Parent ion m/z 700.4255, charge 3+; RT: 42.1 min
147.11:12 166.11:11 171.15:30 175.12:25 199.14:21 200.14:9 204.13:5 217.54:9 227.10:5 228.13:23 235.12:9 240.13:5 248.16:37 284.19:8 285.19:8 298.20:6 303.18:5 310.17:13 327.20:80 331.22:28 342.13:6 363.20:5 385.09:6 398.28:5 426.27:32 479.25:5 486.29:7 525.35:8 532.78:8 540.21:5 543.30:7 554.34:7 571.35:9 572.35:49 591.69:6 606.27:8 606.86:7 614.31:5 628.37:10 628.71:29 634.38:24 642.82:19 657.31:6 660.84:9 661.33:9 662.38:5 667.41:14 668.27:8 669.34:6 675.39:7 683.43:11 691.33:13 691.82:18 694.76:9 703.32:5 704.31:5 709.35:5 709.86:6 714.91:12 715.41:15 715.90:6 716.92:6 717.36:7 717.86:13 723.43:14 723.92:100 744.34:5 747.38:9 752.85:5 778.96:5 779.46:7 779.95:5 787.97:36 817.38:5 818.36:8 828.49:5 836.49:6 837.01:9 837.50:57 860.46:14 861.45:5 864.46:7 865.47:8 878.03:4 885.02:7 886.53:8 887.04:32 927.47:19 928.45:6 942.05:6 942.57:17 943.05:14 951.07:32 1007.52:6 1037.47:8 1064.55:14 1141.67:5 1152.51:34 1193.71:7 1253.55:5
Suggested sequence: VVQVVKPHAPLIKFPN[+0.9840]RR
Confidence: 0.99
Mods: deamidation on N16 | Molecular formula: C98H163N29O22
Identified fragments: 723.92 (y12(2+)) | 327.20 (b3) | 837.50 (y14(2+)) | 787.97 (y13(2+)) | 951.07 (y16(2+)) | 426.27 (b4) | 887.04 (y15(2+)) | 171.15 (a2) | 331.22 (y2) | 175.12 (y1) | 634.38 (y16(3+)) | 228.13 (internal VQ) | 199.14 (b2) | 942.57 (y16-NH3(2+)) | 715.41 (y12-NH3(2+)) | 667.41 (y17(3+)) | 310.17 (b3-NH3) | 166.11 (y2(2+)) | 200.14 (internal VQ-CO) | 694.76 (parent-NH3(3+)) | 235.12 (internal PH) | 571.35 (y9(2+)) | 675.39 (y11(2+)) | 779.46 (y13-NH3(2+)) | 885.02 (b16(2+)) | 606.86 (y10(2+)) | 543.30 (y4) | 591.69 (y15(3+)) | 398.28 (a4) | 1141.67 (y9)

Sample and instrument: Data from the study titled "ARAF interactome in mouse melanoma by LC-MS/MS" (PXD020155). Sample from Mus musculus. Proteolysis was carried out with trypsin. Recorded with HCD fragmentation (instrument: Q Exactive HF-X).